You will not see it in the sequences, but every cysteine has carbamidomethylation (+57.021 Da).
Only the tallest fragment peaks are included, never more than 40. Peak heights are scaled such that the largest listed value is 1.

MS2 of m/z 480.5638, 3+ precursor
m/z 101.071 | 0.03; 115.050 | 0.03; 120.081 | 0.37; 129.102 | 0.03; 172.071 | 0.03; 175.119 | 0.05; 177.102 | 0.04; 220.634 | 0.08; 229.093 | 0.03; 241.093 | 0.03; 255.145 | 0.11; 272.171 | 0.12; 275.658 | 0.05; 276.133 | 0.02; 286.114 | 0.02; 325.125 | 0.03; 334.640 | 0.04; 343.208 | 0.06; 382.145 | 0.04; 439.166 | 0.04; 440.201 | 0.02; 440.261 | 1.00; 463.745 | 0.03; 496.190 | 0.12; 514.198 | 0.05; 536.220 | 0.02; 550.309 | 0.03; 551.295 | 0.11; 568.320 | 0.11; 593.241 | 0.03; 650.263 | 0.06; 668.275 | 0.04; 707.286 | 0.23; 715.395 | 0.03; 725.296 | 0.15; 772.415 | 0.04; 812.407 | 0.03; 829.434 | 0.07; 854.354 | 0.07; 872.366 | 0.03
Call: GGGGGGGGGPGGFQPAPR (0.99)
Modifications: none
Mass error: -0.4 ppm
Intensity explained: 93%
Backbone bonds with an ion: 13 of 17
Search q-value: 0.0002
Protein match: Transcriptional regulator protein Pur-beta (Purb, O35295)
Protein's organism: Mus musculus
Precursor neutral mass: 1438.670 Da
Order not shown by the fragments: none
Annotation: y1 = 175.119, y2 = 272.171, y3 = 343.208, y4 = 440.261, y4++ = 220.634, y5 = 568.320, y6 = 715.395, y7 = 772.415, y8 = 829.434, y9++ = 463.745, b2 = 115.050, b3 = 172.071, b4 = 229.093, b5 = 286.114, b9 = 514.198, b11 = 668.275, b12 = 725.296, b13 = 872.366, y2-NH3 = 255.145, y5-NH3 = 551.295, y8-NH3 = 812.407, b6-H2O = 325.125, b7-H2O = 382.145, b8-H2O = 439.166, b9-H2O = 496.190, b10-H2O = 593.241, b11-H2O = 650.263, b12-H2O = 707.286, b13-H2O = 854.354, int(FQ) = 276.133, imm. Q = 101.071, imm. F = 120.081

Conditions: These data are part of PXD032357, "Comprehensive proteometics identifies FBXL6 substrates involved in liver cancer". The biological source of the sample is Mus musculus. The study asks how FBXL6 overexpression in hepatocytes drives hepatocellular carcinoma by profiling ubiquitinated proteins. Liver tissues were compared: normal liver, tumour-adjacent tissue and HCC tumours from Fbxl6 LSL;Alb-Cre and Alb-Cre mice, with two replicates per tissue group. Recorded for this sample: material: liver tissue; health: tumour-adjacent tissue. Digestion was done with trypsin. Fragmentation: HCD; instrument: Orbitrap Fusion.